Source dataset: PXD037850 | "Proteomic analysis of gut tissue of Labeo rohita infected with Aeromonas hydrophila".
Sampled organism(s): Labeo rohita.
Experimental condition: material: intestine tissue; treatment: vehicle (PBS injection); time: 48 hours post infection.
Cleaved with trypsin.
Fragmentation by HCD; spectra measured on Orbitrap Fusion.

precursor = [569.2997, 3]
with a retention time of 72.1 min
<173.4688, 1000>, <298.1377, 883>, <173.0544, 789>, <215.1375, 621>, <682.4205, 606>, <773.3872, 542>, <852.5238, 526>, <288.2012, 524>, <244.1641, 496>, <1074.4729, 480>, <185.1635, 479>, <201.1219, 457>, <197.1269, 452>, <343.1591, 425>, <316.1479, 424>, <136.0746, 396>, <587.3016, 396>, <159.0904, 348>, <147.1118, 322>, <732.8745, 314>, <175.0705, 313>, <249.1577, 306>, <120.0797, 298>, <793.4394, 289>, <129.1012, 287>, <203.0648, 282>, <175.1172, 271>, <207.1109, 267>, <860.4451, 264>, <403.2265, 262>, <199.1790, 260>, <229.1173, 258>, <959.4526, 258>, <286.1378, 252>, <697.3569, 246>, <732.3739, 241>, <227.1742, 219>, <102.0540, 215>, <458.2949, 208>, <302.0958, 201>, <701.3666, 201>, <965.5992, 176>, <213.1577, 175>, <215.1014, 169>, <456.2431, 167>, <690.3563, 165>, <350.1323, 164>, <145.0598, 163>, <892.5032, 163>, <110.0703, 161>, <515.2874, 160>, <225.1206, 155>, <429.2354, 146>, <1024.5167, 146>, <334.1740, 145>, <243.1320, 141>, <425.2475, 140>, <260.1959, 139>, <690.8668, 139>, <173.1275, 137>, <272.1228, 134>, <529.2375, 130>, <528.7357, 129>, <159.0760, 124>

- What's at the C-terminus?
  K (lysine).

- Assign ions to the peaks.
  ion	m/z
a1	102.0540
immonium H	110.0703
immonium F	120.0797
y1-H2O	129.1012
y1	147.1118
a2	215.1375
b2-H2O	225.1206
b2	243.1320
y2	260.1959
y4	458.2949
y9++	515.2874
y13++	732.3739
y13++ M+1	732.8745
y7	793.4394
y8	892.5032

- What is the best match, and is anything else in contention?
  ELASEFHVTSFPTLK
Probability correct: 0.99

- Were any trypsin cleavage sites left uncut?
  Zero.

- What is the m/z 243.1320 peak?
  The ion at m/z 243.1320 is b2, corresponding to the first 2 residues (EL), charge 1+.